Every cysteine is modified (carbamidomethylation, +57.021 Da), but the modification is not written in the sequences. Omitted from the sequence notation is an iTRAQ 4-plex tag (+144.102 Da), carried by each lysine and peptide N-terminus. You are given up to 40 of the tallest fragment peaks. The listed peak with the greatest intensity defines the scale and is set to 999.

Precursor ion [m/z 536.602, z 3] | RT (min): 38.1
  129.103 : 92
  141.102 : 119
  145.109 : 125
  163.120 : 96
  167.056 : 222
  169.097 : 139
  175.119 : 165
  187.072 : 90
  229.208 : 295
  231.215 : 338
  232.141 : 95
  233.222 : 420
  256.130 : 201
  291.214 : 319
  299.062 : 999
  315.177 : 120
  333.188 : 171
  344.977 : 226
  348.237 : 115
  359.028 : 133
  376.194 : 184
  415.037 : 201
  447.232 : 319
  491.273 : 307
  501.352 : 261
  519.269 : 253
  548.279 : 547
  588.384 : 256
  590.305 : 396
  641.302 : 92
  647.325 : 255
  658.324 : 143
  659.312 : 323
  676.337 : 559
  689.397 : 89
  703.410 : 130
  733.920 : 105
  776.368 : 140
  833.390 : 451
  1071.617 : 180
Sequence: STWAGEGVQTASNR - 99%
Modifications: only the fixed ones | Calculated monoisotopic mass: 1606.7821 Da | Bond coverage: 12 of 13 | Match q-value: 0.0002 | Protein match: NADH-quinone oxidoreductase (nqo3, A0AB74EAW9) | Organism: Neisseria gonorrhoeae | Measured neutral mass: 1606.784 Da | Order not shown by the fragments: S12-N13
Marked peaks: 145.109 is intact tag; 175.119 is y1; 187.072 is internal GE; 232.141 is b1; 315.177 is b2-H2O; 333.188 is b2; 376.194 is y3; 447.232 is y4; 491.273 is a3; 519.269 is b3; 548.279 is y5; 590.305 is b4; 647.325 is b5; 658.324 is y6-H2O; 659.312 is y6-NH3; 676.337 is y6; 776.368 is b6; 833.390 is b7

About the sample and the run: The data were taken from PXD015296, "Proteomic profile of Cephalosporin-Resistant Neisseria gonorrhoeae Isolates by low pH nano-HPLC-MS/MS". Sample: Neisseria gonorrhoeae. Recorded for this sample: material: cells; medium: GC agar; time: 20 h growth; extract: whole-cell lysate, tryptic peptides; itraq channels: reference strain ATCC 49226 (114) and three cephalosporin-resistant clinical isolates (115, 116, 117). enzyme=trypsin. The data come from Q Exactive.